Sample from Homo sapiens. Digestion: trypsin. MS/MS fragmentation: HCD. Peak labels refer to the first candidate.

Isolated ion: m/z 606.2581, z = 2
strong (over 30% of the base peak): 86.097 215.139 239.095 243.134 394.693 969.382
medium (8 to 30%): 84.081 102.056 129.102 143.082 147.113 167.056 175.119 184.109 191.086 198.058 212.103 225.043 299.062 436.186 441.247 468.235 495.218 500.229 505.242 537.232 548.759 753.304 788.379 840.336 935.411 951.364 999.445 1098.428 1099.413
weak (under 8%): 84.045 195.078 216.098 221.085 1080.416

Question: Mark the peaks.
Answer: 147.113 [y1], 436.186 [y3], 537.232 [y4], 753.304 [y6], 840.336 [y7], 969.382 [y8], 1098.428 [y9], 243.134 [b2], 129.102 [y1-H2O], 951.364 [y8-H2O], 1080.416 [y9-H2O], 215.139 [a2], 84.045 [Imm-E-H2O], 84.081 [Imm-K-NH3], 86.097 [Imm-L/I], 102.056 [Imm-E]

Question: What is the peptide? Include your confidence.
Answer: IEESSETC(cam)EK, 99%

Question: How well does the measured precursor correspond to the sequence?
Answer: Using the theoretical m/z of 606.2585, one obtains an error of -0.6 ppm.

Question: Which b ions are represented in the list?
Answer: b2.

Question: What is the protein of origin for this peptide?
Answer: Tyrosine-protein kinase Fer (FER, P16591), residues 337 to 346.

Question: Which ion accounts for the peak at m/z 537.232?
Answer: Ion y4 is the peak at m/z 537.232: the last 4 residues (TCEK), charge 1+.